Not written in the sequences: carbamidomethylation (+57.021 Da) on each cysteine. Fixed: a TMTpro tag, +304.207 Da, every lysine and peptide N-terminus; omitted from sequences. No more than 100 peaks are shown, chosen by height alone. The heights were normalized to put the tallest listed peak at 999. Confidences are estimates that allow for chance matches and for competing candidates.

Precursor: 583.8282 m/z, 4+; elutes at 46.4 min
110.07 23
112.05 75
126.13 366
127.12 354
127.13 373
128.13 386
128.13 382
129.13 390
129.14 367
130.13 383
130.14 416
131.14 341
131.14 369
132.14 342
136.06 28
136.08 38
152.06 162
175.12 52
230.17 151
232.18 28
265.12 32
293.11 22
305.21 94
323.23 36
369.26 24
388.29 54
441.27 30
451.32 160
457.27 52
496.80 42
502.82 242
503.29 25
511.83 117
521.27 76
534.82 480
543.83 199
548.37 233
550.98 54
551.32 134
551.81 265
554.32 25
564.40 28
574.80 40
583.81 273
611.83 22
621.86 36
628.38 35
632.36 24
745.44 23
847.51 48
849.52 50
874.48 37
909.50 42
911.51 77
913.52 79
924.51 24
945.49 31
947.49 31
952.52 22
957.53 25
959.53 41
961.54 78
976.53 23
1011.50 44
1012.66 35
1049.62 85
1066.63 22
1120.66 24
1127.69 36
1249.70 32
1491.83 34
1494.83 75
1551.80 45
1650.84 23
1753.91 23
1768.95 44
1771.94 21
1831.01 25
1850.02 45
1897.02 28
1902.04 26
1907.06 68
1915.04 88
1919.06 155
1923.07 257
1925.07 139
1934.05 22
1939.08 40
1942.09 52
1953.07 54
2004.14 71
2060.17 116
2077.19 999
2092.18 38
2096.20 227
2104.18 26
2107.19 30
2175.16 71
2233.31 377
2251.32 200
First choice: KAS[Phospho]DDDEKK
Reliability: 90%
Modifications: phosphorylation on S3
Chemical formula: C73[13C]28H171N16[15N]8O34P
Calculated mass: 2331.2829 Da
Mass error: +0.3 ppm
Cleavages seen: 5 of 8
Observed mass: 2331.284 Da
Identified fragments: reporter ion (126.13), reporter ion (127.12), reporter ion (127.13), reporter ion (128.13), reporter ion (128.13), reporter ion (129.13), reporter ion (129.14), reporter ion (130.13), reporter ion (130.14), reporter ion (131.14), reporter ion (131.14), reporter ion (132.14), whole tag (305.21), b1^2 (369.26), y1 (451.32), b4-H3PO4^2 (496.80), b5-H3PO4^2 (554.32), b6-H3PO4^2 (611.83), y5^2 (621.86), y3 (1012.66), y4 (1127.69)

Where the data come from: Sample species: Mus musculus. Sample details: material: chondrocytes; extract: phosphopeptide enriched (Fe-NTA); fraction: 02. The peptides result from digestion with trypsin. Acquired on Orbitrap Fusion Lumos.